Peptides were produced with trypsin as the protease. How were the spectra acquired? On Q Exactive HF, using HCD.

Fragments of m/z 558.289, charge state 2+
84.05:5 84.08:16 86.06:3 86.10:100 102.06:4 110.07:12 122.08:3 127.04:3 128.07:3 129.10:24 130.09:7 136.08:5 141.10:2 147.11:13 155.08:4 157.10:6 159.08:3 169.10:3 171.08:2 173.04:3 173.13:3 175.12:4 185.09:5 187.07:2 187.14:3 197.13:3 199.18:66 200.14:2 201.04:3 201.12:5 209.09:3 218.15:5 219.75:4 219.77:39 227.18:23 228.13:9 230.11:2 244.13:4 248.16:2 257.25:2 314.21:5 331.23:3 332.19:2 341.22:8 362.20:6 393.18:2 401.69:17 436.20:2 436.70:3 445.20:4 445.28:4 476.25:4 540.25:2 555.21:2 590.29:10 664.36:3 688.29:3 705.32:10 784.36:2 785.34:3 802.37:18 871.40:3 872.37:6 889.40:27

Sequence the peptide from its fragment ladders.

The precursor m/z of 558.289 at charge 2+ translates to a neutral mass of 1114.563 Da.

y series, reading in from the C-terminus, initial value water plus a proton (19.018):
y1 147.11: +128.09 = K
y2 248.16: +101.05 = T
y3 362.20: +114.04 = N
y4 476.25: +114.05 = N
y5 590.29: +114.04 = N
y6 705.32: +115.03 = D
y7 802.37: +97.05 = P
y8 889.40: +87.03 = S
Subtract the last y ion from the whole peptide (MH+): 226.17 = maybe L/I + L/I

b-ion ladder, read starting at the N-terminus, from a single proton (1.007):
b2 227.18: +226.17 = maybe L/I + L/I
b3 314.21: +87.03 = S

Putting the steps together: [226.17 Da]SPDNNNTK. This is not a full sequence.

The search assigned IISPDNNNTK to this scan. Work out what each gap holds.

II weighs 226.168, for the gap of 226.17.
Calculated mass 1114.562 Da; observed 1114.563 Da.

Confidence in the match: 99%
Marked peaks: imm. K-NH3 (84.08), imm. L/I (86.10), y1-H2O (129.10), y1-NH3 (130.09), y1 (147.11), SP-CO internal (157.10), IS-CO internal (173.13), SP internal (185.09), a2 (199.18), IS internal (201.12), b2 (227.18), y2 (248.16), b3 (314.21), y3 (362.20), y7-NH3++ (393.18), y7++ (401.69), y8-H2O++ (436.20), y8-NH3++ (436.70), y8++ (445.20), y4 (476.25), y5 (590.29), y6-NH3 (688.29), y6 (705.32), y7-H2O (784.36), y7-NH3 (785.34), y7 (802.37), y8-NH3 (872.37), y8 (889.40)